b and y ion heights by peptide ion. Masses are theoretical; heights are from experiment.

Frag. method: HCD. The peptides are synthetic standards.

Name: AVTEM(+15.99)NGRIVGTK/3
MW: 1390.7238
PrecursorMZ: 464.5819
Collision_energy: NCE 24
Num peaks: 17
147.113 130 y1+
171.113 90 b2+
202.629 20 y4++
248.160 80 y2+
305.182 20 y3+
365.732 260 y7++
401.203 130 b4+
404.250 280 y4+
496.271 60 y9++
517.334 160 y5+
548.238 390 b5+
560.793 70 y10++
611.316 999 y11++
660.851 30 y12++
673.436 70 y6+
719.303 20 b7+
730.457 150 y7+

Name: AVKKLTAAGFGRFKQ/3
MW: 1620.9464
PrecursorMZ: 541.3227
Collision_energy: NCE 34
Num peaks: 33
147.076 769 y1+
171.113 250 b2+
275.171 80 y2+
299.208 40 b3+
318.185 30 y5++
321.221 20 b6++
356.739 40 b7++
391.719 160 y6++
420.230 250 y7++
422.240 30 y3+
427.303 80 b4+
455.748 250 y8++
491.267 170 y9++
540.387 150 b5+
541.791 360 y10++
578.341 40 y4+
598.333 300 y11++
600.864 30 b12++
635.362 679 y5+
641.434 90 b6+
662.380 669 y12++
674.398 20 b13++
712.472 100 b7+
726.428 500 y13++
738.446 130 b14++
775.962 30 y14++
782.431 340 y6+
839.452 999 y7+
910.489 549 y8+
981.526 260 y9+
1082.574 290 y10+
1195.658 150 y11+
1323.753 20 y12+

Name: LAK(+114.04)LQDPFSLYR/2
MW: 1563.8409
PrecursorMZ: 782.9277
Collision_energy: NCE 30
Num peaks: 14
175.119 70 y1+
338.182 50 y2+
427.266 360 b3+
451.266 50 y3+
538.298 60 y4+
540.350 130 b4+
690.867 180 y10++
726.386 110 y11++
782.420 999 y6+
783.436 480 b6+
897.446 200 y7+
1025.505 440 y8+
1138.589 410 y9+
1380.727 50 y10+

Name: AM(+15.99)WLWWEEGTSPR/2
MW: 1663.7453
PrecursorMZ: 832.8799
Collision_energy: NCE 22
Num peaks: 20
175.119 30 y1+
219.080 330 b2+
272.172 220 y2+
359.204 250 y3+
405.159 659 b3+
460.251 30 y4+
517.273 220 y5+
518.243 430 b4+
646.315 190 y6+
704.323 380 b5+
723.844 170 y11++
775.358 390 y7+
890.402 150 b6+
961.437 929 y8+
1019.444 70 b7+
1147.517 999 y9+
1260.601 210 y10+
1306.556 60 b10+
1393.588 40 b11+
1446.680 280 y11+

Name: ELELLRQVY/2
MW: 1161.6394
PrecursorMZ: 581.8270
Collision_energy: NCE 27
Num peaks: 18
182.081 679 y1+
243.134 420 b2+
281.150 120 y2+
372.177 240 b3+
396.242 30 y6++
409.208 20 y3+
441.756 160 b7++
485.261 80 b4+
491.290 50 b8++
565.309 579 y4+
598.345 20 b5+
678.393 759 y5+
754.446 130 b6+
791.477 689 y6+
882.504 420 b7+
920.520 999 y7+
981.573 330 b8+
1033.604 30 y8+

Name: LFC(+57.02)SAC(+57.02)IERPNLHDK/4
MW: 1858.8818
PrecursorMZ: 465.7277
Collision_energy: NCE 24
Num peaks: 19
147.113 100 y1+
261.160 180 b2+
262.140 50 y2+
399.199 50 y3+
421.190 60 b3+
427.884 80 y10+++
440.243 70 y7++
451.563 50 y11+++
480.574 40 y12+++
504.765 380 y8++
508.222 50 b4+
533.917 999 y13+++
561.307 480 y9++
579.260 40 b5+
582.940 340 y14+++
641.322 539 y10++
676.841 270 y11++
720.357 320 y12++
800.372 90 y13++

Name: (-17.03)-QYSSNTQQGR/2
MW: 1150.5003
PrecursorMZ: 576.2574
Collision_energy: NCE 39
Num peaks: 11
175.119 490 y1+
232.140 869 y2+
275.103 360 b2+
360.199 999 y3+
362.135 400 b3+
488.258 719 y4+
589.305 919 y5+
664.257 110 b6+
703.348 659 y6+
790.380 340 y7+
877.412 190 y8+

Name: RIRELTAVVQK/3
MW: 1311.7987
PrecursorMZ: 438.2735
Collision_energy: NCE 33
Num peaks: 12
147.113 170 y1+
275.171 30 y2+
278.172 30 b4++
374.240 20 y3+
385.238 60 b6++
420.756 450 b7++
470.290 999 b8++
519.825 460 b9++
583.854 160 b10++
840.505 60 b7+
939.573 90 b8+
1038.642 30 b9+

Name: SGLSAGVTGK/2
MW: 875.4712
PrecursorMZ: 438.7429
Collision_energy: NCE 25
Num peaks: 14
145.061 90 b2+
147.113 10 y1+
204.134 60 y2+
258.145 180 b3+
305.182 140 y3+
345.177 60 b4+
366.716 100 y8++
404.250 20 y4+
416.214 30 b5+
461.272 230 y5+
532.309 310 y6+
619.341 999 y7+
732.425 100 y8+
789.446 50 y9+

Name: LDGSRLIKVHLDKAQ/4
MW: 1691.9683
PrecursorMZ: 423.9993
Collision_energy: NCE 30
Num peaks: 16
147.076 90 y1+
218.114 30 y2+
229.118 30 b2+
346.208 20 y3+
356.193 170 y6++
405.727 40 y7++
461.235 60 y4+
469.775 10 y8++
488.960 500 y13+++
527.302 999 y14+++
560.335 60 b10++
574.320 100 y5+
642.357 50 b6+
660.909 10 y11++
711.378 70 y6+
810.447 10 y7+

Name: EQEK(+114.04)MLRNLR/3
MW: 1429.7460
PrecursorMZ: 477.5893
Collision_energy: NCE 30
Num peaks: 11
175.119 70 y1+
258.108 40 b2+
279.677 80 y4++
288.203 10 y2+
336.219 160 y5++
401.739 599 y6++
402.246 250 y3+
522.808 350 y7++
587.330 999 y8++
628.824 30 b9++
651.359 150 y9++

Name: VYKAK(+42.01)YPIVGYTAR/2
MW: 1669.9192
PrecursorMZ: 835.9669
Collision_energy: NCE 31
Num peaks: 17
175.119 80 y1+
263.139 60 b2+
391.234 10 b3+
462.271 180 b4+
510.267 20 y4+
567.289 120 y5+
632.377 110 b5+
666.357 60 y6+
704.901 200 y12++
779.441 20 y7+
786.433 70 y13++
795.440 120 b6+
876.494 999 y8+
1039.557 549 y9+
1209.663 350 y10+
1280.700 430 y11+
1408.795 50 y12+

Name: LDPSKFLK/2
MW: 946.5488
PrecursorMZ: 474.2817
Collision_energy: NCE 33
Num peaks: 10
147.113 689 y1+
229.118 280 b2+
260.197 160 y2+
360.226 999 y6++
407.265 170 y3+
417.740 110 y7++
535.360 100 y4+
622.392 280 y5+
719.445 859 y6+
834.472 160 y7+